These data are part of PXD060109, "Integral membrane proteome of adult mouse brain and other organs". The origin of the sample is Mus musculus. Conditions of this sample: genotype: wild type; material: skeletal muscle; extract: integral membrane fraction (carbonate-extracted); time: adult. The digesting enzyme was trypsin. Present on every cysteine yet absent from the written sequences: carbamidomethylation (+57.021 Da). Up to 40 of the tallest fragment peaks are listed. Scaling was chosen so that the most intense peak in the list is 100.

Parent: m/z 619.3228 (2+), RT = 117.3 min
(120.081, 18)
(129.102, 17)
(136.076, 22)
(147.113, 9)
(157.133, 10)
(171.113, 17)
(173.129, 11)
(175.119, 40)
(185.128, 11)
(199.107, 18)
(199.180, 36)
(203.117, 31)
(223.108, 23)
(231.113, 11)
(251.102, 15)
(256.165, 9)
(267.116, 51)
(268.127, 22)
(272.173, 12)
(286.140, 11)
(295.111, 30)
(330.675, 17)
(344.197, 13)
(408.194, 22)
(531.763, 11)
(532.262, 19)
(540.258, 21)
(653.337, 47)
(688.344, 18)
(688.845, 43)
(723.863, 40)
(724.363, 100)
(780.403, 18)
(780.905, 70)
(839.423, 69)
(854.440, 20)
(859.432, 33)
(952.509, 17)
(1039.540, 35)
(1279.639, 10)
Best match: TPSIWLAMYR
Assignment confidence: confident
PTMs: none
Molecular formula: C58H88N14O14S
Monoisotopic mass: 1236.6325 Da
Error: -1.2 ppm
Backbone bonds with an ion: 6 of 9
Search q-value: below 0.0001
Source protein: ATP-binding cassette sub-family C member 9 (Abcc9, P70170)
Protein's organism: Mus musculus
Precursor neutral mass: 1236.631 Da
Order not fixed by the main ion series: T1-P2, A7-Y9
Ions assigned: 175.119 -> y(1); 540.258 -> y(4); 653.337 -> y(5); 839.423 -> y(6); 952.509 -> y(7); 1039.540 -> y(8); 199.107 -> b(2); 286.140 -> b(3); 268.127 -> b(3)-H2O; 171.113 -> a(2); 136.076 -> Y immonium